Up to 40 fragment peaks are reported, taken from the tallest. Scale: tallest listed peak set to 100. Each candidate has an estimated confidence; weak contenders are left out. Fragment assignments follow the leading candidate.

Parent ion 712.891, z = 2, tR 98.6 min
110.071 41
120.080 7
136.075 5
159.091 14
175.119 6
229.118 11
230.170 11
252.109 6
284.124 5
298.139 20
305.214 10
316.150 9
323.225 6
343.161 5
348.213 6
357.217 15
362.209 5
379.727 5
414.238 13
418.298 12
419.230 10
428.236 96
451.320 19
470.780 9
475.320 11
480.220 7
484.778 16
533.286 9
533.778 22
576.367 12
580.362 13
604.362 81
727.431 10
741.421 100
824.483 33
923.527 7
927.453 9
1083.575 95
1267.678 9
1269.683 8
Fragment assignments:
451.320  y1 +K[TMTpro]
580.362  y2 +E
727.431  y3 +F
824.483  y4 +P
229.118  b2 +ID
316.150  b3 +S
298.139  b3-H2O
120.080  imm(F)
159.091  imm(W)
305.214  cleaved tag
Top hit: IDSVWPFEK[TMTpro]
Match confidence: almost certain
Formula: C62[13C]7H102N12[15N]2O18
Calculated monoisotopic mass: 1423.7672 Da
Explained intensity: 18%
Backbone bonds with an ion: 6 of 8
From protein: Synaptic vesicle membrane protein VAT-1 homolog (Vat1, Q62465)
Position in protein: 371-379
Observed mass: 1423.767 Da

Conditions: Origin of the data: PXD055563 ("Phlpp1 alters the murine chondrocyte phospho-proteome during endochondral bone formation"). The origin of the sample is Mus musculus. The protease used was trypsin. Which instrument? Orbitrap Fusion Lumos.